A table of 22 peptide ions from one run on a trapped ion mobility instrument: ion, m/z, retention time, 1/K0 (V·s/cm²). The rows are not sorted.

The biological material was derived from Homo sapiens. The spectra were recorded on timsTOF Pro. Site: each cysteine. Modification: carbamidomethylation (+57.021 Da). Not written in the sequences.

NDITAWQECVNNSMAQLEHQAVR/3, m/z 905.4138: 85.6 min, 1/K0 1.025
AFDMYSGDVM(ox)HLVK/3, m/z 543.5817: 58.2 min, 1/K0 0.869
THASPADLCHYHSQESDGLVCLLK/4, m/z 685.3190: 54.9 min, 1/K0 0.947
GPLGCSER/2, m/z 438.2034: 15.8 min, 1/K0 0.812
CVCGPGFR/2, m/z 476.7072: 26.9 min, 1/K0 0.815
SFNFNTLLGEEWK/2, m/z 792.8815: 88.3 min, 1/K0 1.027
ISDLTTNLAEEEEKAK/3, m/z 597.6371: 45.6 min, 1/K0 0.871
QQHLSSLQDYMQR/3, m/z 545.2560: 43.1 min, 1/K0 0.794
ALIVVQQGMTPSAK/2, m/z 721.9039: 51.2 min, 1/K0 1.020
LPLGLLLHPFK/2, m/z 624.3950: 81.0 min, 1/K0 0.971
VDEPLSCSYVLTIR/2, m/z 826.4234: 70.1 min, 1/K0 1.075
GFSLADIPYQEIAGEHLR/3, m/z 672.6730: 80.8 min, 1/K0 0.930
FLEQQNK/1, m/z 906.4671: 18.2 min, 1/K0 1.139
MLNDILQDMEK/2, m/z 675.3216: 72.5 min, 1/K0 1.002
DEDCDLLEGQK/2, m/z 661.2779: 39.8 min, 1/K0 0.938
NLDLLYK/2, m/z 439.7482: 51.5 min, 1/K0 0.796
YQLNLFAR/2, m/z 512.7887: 61.2 min, 1/K0 0.882
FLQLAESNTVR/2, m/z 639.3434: 49.1 min, 1/K0 0.942
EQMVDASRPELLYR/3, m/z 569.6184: 49.8 min, 1/K0 0.865
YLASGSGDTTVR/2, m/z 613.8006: 26.6 min, 1/K0 0.915
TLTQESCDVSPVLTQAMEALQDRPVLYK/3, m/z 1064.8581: 94.1 min, 1/K0 1.072
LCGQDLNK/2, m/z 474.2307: 19.7 min, 1/K0 0.828